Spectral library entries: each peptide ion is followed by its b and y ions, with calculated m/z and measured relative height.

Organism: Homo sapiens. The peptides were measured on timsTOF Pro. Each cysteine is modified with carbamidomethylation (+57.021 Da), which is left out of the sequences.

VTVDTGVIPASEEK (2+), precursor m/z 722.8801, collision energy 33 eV
moz:201.12; rel:17; id:b2
moz:276.16; rel:14; id:y2
moz:300.19; rel:14; id:b3
moz:405.20; rel:9; id:y3
moz:415.22; rel:10; id:b4
moz:492.23; rel:11; id:y4
moz:516.27; rel:28; id:b5
moz:563.27; rel:21; id:y5
moz:573.29; rel:29; id:b6
moz:660.32; rel:100; id:y6
moz:672.36; rel:31; id:b7
moz:773.40; rel:47; id:y7
moz:785.44; rel:30; id:b8
moz:872.47; rel:22; id:y8
moz:882.49; rel:1; id:b9
moz:929.49; rel:18; id:y9
moz:1030.54; rel:10; id:y10
moz:1145.57; rel:26; id:y11
moz:1244.64; rel:10; id:y12
moz:1345.68; rel:5; id:y13

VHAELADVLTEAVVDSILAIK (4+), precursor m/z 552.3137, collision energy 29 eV
moz:237.13; rel:100; id:b2
moz:308.17; rel:65; id:b3
moz:331.23; rel:99; id:y3
moz:418.22; rel:67; id:b8(2+)
moz:437.21; rel:43; id:b4
moz:444.32; rel:93; id:y4
moz:474.76; rel:66; id:b9(2+)
moz:525.28; rel:65; id:b10(2+)
moz:550.30; rel:45; id:b5
moz:557.40; rel:32; id:y5
moz:621.34; rel:37; id:b6
moz:644.43; rel:57; id:y6
moz:736.36; rel:87; id:b7
moz:759.46; rel:17; id:y7
moz:835.43; rel:78; id:b8
moz:858.53; rel:12; id:y8
moz:948.51; rel:62; id:b9
moz:1028.64; rel:13; id:y10
moz:1049.56; rel:31; id:b10
moz:1249.64; rel:61; id:b12
moz:1258.73; rel:32; id:y12

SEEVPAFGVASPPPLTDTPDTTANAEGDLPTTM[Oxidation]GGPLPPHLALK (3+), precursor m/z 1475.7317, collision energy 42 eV
moz:613.28; rel:61; id:b6
moz:760.35; rel:49; id:b7
moz:773.43; rel:80; id:y15(2+)
moz:775.48; rel:84; id:y7
moz:916.44; rel:50; id:b9
moz:985.62; rel:32; id:y9
moz:1478.75; rel:100; id:b15

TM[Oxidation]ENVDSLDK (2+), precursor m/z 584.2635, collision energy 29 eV
moz:375.22; rel:47; id:y3
moz:378.13; rel:59; id:b3
moz:462.26; rel:59; id:y4
moz:492.18; rel:43; id:b4
moz:577.28; rel:51; id:y5
moz:591.24; rel:56; id:b5
moz:676.35; rel:62; id:y6
moz:706.27; rel:30; id:b6
moz:790.39; rel:100; id:y7
moz:919.44; rel:91; id:y8

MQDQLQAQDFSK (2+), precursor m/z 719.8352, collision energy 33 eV
moz:616.28; rel:55; id:b5
moz:624.30; rel:67; id:y5
moz:695.34; rel:51; id:y6
moz:823.39; rel:100; id:y7
moz:1064.54; rel:61; id:y9
moz:1179.56; rel:58; id:y10

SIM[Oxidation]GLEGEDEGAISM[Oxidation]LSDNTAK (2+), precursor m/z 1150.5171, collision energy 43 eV
moz:348.16; rel:93; id:b3
moz:635.30; rel:47; id:y6
moz:647.31; rel:100; id:b6
moz:748.38; rel:64; id:y7
moz:982.45; rel:82; id:y9
moz:1352.64; rel:47; id:y13

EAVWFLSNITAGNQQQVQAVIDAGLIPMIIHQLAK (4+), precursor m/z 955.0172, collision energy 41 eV
moz:201.09; rel:75; id:b2
moz:525.81; rel:29; id:y9(2+)
moz:596.35; rel:100; id:y5
moz:633.30; rel:44; id:b5
moz:638.89; rel:69; id:y11(2+)
moz:746.39; rel:68; id:b6
moz:760.44; rel:63; id:y14(2+)
moz:816.98; rel:21; id:y15(2+)
moz:866.51; rel:62; id:y16(2+)
moz:902.03; rel:71; id:y17(2+)
moz:947.46; rel:42; id:b8
moz:966.06; rel:21; id:y18(2+)
moz:1015.60; rel:67; id:y19(2+)
moz:1050.61; rel:46; id:y9
moz:1060.55; rel:21; id:b9

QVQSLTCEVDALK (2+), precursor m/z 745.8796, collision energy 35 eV
moz:228.13; rel:18; id:b2
moz:260.20; rel:20; id:y2
moz:331.23; rel:31; id:y3
moz:356.19; rel:29; id:b3
moz:443.22; rel:11; id:b4
moz:446.26; rel:24; id:y4
moz:545.33; rel:13; id:y5
moz:556.31; rel:22; id:b5
moz:657.36; rel:6; id:b6
moz:674.37; rel:42; id:y6
moz:817.39; rel:10; id:b7
moz:834.40; rel:100; id:y7
moz:935.45; rel:45; id:y8
moz:946.43; rel:3; id:b8
moz:1045.50; rel:7; id:b9
moz:1048.53; rel:27; id:y9
moz:1135.57; rel:72; id:y10
moz:1160.53; rel:3; id:b10
moz:1231.56; rel:4; id:b11
moz:1263.62; rel:5; id:y11
moz:1344.65; rel:3; id:b12
moz:1362.69; rel:2; id:y12

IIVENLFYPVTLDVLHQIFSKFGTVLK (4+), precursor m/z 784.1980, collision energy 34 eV
moz:227.18; rel:40; id:b2
moz:260.20; rel:44; id:y2
moz:326.24; rel:48; id:b3
moz:359.27; rel:58; id:y3
moz:396.75; rel:52; id:y7(2+)
moz:455.29; rel:43; id:b4
moz:513.80; rel:63; id:y9(2+)
moz:517.33; rel:29; id:y5
moz:569.33; rel:100; id:b5
moz:570.34; rel:52; id:y10(2+)
moz:664.40; rel:40; id:y6
moz:682.41; rel:90; id:b6
moz:702.90; rel:61; id:y12(2+)
moz:759.45; rel:4; id:y13(2+)
moz:792.50; rel:9; id:y7
moz:808.98; rel:27; id:y14(2+)
moz:829.48; rel:23; id:b7
moz:866.49; rel:47; id:y15(2+)
moz:923.04; rel:28; id:y16(2+)
moz:973.56; rel:90; id:y17(2+)
moz:992.55; rel:45; id:b8
moz:1023.09; rel:91; id:y18(2+)
moz:1026.60; rel:21; id:y9
moz:1071.62; rel:58; id:y19(2+)
moz:1139.68; rel:21; id:y10
moz:1153.15; rel:43; id:y20(2+)
moz:1188.67; rel:10; id:b10
moz:1226.69; rel:53; id:y21(2+)
moz:1267.74; rel:34; id:y11
moz:1283.23; rel:17; id:y22(2+)
moz:1340.25; rel:41; id:y23(2+)

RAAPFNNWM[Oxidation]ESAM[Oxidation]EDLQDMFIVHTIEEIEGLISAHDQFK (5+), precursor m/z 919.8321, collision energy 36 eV
moz:299.18; rel:47; id:b3
moz:386.20; rel:75; id:b7(2+)
moz:473.24; rel:74; id:y8(2+)
moz:479.24; rel:100; id:b8(2+)
moz:543.30; rel:40; id:b5
moz:552.76; rel:81; id:b9(2+)
moz:617.28; rel:75; id:b10(2+)
moz:657.35; rel:62; id:b6
moz:660.79; rel:40; id:b11(2+)
moz:674.33; rel:12; id:y5
moz:769.83; rel:52; id:b13(2+)
moz:771.39; rel:35; id:b7
moz:832.39; rel:62; id:y7
moz:834.35; rel:44; id:b14(2+)
moz:945.48; rel:49; id:y8
moz:957.47; rel:49; id:b8
moz:1033.53; rel:18; id:y18(2+)
moz:1104.50; rel:68; id:b9
moz:1115.58; rel:14; id:y10
moz:1229.13; rel:70; id:y21(2+)
moz:1233.55; rel:39; id:b10
moz:1350.67; rel:14; id:y23(2+)

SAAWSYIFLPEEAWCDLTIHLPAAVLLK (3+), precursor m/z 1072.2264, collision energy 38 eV
moz:416.19; rel:77; id:b4
moz:472.35; rel:48; id:y4
moz:503.22; rel:58; id:b5
moz:666.29; rel:55; id:b6
moz:779.37; rel:75; id:b7
moz:926.44; rel:78; id:b8
moz:1039.52; rel:50; id:b9
moz:1088.58; rel:73; id:y19(2+)
moz:1145.12; rel:100; id:y20(2+)
moz:1275.20; rel:51; id:y22(2+)